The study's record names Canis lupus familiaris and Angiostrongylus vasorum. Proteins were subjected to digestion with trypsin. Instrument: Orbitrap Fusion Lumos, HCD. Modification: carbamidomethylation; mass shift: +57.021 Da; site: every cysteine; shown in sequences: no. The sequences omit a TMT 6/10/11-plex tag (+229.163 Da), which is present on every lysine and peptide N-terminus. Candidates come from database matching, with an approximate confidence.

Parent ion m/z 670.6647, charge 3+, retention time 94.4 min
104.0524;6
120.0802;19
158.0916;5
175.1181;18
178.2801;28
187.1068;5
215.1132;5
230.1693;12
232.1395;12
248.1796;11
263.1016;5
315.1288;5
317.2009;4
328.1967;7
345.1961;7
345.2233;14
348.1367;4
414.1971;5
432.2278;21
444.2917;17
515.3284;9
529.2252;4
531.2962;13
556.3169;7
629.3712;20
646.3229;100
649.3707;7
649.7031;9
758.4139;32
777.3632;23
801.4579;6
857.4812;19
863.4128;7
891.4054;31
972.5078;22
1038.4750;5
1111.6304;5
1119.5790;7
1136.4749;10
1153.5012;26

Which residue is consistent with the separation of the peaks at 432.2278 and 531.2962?
The spacing comes out at 99.0684. That corresponds to valine (V), residue mass 99.0684.

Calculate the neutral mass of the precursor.
Multiplying (m/z − 1.00728) by 3 gives a neutral mass of 2008.972 Da.

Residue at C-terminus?
R, that is, arginine.

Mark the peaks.
646.3229 b4
758.4139 y7
891.4054 b6
1153.5012 b8
777.3632 b5
972.5078 y9
432.2278 b2
629.3712 y6
857.4812 y8
120.0802 Imm-F
175.1181 y1
444.2917 y4
345.2233 y3
531.2962 b3
230.1693 cleaved tag
232.1395 y2
1136.4749 b8-NH3
515.3284 y5
863.4128 a6
1119.5790 y10
328.1967 y3-NH3
104.0524 Imm-M
263.1016 internal FD
158.0916 y1-NH3
1038.4750 b7
315.1288 internal ENA
414.1971 internal VENA
215.1132 y2-NH3
317.2009 b1

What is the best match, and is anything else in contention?
SDVDMNFDVENAVLGR
Posterior probability: 0.99

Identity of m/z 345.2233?
At m/z 345.2233: y3, corresponding to the last 3 residues (LGR), charge 1+.

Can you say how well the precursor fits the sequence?
We calculate m/z 670.6648, so the error is -0.2 ppm.

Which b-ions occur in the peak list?
b1, b2, b3, b4, b5, b6, b7 and b8.

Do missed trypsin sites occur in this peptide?
No, none.